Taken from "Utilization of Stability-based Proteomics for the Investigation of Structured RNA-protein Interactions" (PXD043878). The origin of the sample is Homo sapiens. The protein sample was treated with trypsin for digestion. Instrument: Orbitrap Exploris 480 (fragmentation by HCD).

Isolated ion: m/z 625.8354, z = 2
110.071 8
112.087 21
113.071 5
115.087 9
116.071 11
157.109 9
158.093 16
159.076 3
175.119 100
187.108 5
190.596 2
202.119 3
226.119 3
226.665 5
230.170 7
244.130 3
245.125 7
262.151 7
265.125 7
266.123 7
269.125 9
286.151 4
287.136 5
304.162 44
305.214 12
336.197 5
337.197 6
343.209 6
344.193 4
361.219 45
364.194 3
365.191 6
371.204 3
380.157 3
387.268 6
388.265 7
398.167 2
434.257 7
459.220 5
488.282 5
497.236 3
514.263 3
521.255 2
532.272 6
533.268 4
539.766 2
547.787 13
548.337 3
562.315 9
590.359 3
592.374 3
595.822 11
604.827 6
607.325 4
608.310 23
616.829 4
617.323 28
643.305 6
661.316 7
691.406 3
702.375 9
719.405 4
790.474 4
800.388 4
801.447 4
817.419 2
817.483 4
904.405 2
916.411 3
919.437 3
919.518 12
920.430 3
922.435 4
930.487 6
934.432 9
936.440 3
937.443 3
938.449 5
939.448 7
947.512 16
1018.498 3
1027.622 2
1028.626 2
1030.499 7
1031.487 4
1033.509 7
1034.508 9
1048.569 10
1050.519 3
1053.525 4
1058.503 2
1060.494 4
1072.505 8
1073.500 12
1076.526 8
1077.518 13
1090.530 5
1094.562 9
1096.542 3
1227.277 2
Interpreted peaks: 175.119: y_1 +R, 304.162: y_2 +E, 532.272: y_4 +VE, 661.316: y_5 +E, 817.419: y_6 +R, 434.257: b_1 +[TMTpro]-E, 590.359: b_2 +R, 719.405: b_3 +E, 947.512: b_5 +VE, 157.109: y_1-H2O, 158.093: y_1-NH3, 286.151: y_2-H2O, 287.136: y_2-NH3, 514.263: y_4-H2O, 643.305: y_5-H2O, 800.388: y_6-NH3, 702.375: b_3-NH3, 801.447: b_4-NH3, 930.487: b_5-NH3, 691.406: a_3, 919.518: a_5, 616.829: precursor-H2O 2+, 617.323: precursor-NH3 2+, 112.087: imm R-NH3, 305.214: whole tag
Candidate peptides:
1) [TMTpro]-EREVEER: highly likely, 95%
Modified residues: a TMTpro tag on the N-terminus
Calculated mass: 1249.6587 Da
Precursor mass error: -2.0 ppm
Explained intensity: 43%
Bonds covered: 5 of 6
Protein match: Eukaryotic translation initiation factor 4B (EIF4B, P23588)
Location: 373-379
Taxon: Homo sapiens
Neutral mass: 1249.656 Da